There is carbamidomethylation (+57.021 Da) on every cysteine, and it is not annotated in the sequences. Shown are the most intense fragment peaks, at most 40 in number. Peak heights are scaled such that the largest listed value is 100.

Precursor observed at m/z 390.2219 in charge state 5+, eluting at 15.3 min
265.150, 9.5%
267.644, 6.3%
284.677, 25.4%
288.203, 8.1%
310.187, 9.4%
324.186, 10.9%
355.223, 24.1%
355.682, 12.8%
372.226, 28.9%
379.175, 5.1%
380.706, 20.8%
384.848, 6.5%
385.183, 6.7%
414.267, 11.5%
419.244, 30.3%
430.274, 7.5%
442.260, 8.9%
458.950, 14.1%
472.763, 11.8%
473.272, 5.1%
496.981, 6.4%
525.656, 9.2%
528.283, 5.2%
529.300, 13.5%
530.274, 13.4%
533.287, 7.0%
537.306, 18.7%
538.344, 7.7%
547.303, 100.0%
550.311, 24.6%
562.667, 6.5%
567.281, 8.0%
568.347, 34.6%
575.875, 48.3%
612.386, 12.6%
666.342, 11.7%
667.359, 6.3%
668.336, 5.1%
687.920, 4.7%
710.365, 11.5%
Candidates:
1. AGDESLSHPLLTARPVKR, 60%
Ions assigned:
575.875 y10^2
355.223 y6-NH3^2
458.950 y12^3
414.267 y7^2
525.656 y14^3
687.920 y12^2

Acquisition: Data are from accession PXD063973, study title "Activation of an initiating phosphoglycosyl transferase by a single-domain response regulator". organism=Myxococcus xanthus DK 1622. The sample: strain: DK1622 background; material: cells. The proteins were cleaved with trypsin. Fragment spectra were generated by HCD and measured on Orbitrap Exploris 480.